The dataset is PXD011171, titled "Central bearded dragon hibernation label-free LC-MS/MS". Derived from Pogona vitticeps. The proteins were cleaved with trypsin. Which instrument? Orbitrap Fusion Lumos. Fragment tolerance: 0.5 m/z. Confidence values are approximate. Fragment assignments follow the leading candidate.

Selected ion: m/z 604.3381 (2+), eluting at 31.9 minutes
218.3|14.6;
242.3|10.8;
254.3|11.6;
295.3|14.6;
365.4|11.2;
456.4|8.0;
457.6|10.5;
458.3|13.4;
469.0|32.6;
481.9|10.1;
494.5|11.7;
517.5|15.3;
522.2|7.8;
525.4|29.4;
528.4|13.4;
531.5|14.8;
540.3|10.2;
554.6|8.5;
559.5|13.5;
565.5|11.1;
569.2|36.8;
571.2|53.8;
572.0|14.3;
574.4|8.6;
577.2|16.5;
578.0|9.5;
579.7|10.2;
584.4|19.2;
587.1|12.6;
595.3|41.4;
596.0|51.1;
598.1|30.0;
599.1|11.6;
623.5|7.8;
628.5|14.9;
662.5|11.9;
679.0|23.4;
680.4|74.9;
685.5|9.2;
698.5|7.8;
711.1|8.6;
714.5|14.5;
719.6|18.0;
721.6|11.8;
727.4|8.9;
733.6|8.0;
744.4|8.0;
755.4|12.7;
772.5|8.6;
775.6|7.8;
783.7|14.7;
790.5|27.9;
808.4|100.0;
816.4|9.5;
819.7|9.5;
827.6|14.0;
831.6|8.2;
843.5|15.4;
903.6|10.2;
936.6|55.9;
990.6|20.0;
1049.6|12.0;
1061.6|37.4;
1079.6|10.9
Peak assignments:
m/z 218.3: y2 +AK
m/z 365.4: y3 +F
m/z 623.5: y5 +EE
m/z 680.4: y6 +G
m/z 808.4: y7 +K
m/z 936.6: y8 +K
m/z 469.0: y8++
m/z 1049.6: y9 +I
m/z 525.4: y9++
m/z 569.2: y10++ +S
m/z 528.4: b5
m/z 714.5: b7 +GE
m/z 843.5: b8 +E
m/z 990.6: b9 +F
m/z 1061.6: b10 +A
m/z 790.5: y7-H2O
m/z 595.3: p-H2O++
Suggested sequence: ASIKKGEEFAK
Reliability: 99%
Other contenders: nothing close
Modified residues: none; Chemical formula: C54H90N14O17; Calculated monoisotopic mass: 1206.6608 Da; Mass error: +0.7 ppm; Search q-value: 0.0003; Precursor neutral mass: 1206.662 Da; Order not fixed by the main ion series: none